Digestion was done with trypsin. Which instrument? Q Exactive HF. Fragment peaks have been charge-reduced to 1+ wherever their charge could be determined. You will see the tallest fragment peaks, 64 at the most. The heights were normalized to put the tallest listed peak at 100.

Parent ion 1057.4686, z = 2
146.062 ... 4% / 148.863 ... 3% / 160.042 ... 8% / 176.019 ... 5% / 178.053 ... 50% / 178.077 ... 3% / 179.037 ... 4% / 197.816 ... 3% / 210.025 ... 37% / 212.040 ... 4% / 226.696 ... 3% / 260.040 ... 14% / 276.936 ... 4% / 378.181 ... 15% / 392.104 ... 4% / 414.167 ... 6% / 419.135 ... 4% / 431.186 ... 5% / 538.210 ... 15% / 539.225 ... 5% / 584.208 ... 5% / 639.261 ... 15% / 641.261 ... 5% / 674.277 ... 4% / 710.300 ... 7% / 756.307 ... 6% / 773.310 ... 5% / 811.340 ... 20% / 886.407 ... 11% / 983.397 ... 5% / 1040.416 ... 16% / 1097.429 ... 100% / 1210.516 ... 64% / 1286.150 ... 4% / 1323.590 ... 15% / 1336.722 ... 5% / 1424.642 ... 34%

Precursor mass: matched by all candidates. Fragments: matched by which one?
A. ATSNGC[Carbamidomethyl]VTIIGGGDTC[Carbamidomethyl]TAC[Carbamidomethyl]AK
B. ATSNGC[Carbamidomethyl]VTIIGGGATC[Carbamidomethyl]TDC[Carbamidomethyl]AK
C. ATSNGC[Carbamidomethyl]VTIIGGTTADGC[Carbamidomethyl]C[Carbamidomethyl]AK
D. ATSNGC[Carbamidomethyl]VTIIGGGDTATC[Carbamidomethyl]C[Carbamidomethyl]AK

Select D (ATSNGC[Carbamidomethyl]VTIIGGGDTATC[Carbamidomethyl]C[Carbamidomethyl]AK).

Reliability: very strong, 99%
Annotation: y3 +C[Carbamidomethyl]AK at 378.181, y4 +C[Carbamidomethyl] at 538.210, y5 +T at 639.261, y6 +A at 710.300, y7 +T at 811.340, y9 +GD at 983.397, y10 +G at 1040.416, y11 +G at 1097.429, y12 +I at 1210.516, y13 +I at 1323.590, y14 +T at 1424.642, b5 at 431.186, b5-NH3 at 414.167, b8-H2O at 773.310, b9-H2O at 886.407, int. C[Carbamidomethyl]C[Carbamidomethyl]A at 392.104, int. SNGC[Carbamidomethyl] at 419.135